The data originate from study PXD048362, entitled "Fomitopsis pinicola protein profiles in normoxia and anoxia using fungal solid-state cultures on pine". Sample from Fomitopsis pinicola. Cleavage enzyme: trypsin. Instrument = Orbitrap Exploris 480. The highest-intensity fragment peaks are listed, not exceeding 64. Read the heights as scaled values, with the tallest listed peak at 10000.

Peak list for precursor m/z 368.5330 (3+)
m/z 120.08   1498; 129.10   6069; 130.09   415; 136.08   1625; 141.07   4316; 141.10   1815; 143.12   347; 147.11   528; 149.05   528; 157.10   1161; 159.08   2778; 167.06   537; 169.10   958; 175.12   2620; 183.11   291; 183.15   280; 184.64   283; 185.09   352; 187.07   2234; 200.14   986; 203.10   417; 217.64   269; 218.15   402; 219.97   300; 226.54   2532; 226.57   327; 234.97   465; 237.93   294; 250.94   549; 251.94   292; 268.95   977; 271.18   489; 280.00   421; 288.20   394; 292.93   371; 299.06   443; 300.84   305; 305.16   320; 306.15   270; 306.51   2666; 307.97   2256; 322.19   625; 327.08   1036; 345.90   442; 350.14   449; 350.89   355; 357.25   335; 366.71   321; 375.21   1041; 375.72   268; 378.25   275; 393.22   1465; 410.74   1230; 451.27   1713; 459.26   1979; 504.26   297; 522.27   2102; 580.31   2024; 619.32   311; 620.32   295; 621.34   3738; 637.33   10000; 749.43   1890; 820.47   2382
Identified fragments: 175.12 y1 | 322.19 y2 | 393.22 y3 | 522.27 y4 | 621.34 y5 | 749.43 y6 | 820.47 y7 | 410.74 y7 2+ | 459.26 y8 2+ | 306.51 y8 3+ | 187.07 b2 | 305.16 y2-NH3 | 375.21 y3-H2O | 504.26 y4-H2O | 366.71 y6-NH3 2+ | 159.08 a2 | 120.08 imm(F)
Likeliest peptide: ADPAKVEAFR
Est. probability: 0.99
Close rivals: none in contention
Modifications: none
Calculated mass: 1102.5771 Da
Error: +0.1 ppm
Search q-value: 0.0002
Protein: Phosphoglycerate kinase (FOMPIDRAFT_1029596, S8EB38)
Residues: 141-150
Observed mass: 1102.577 Da
Order taken from the database: A1-D2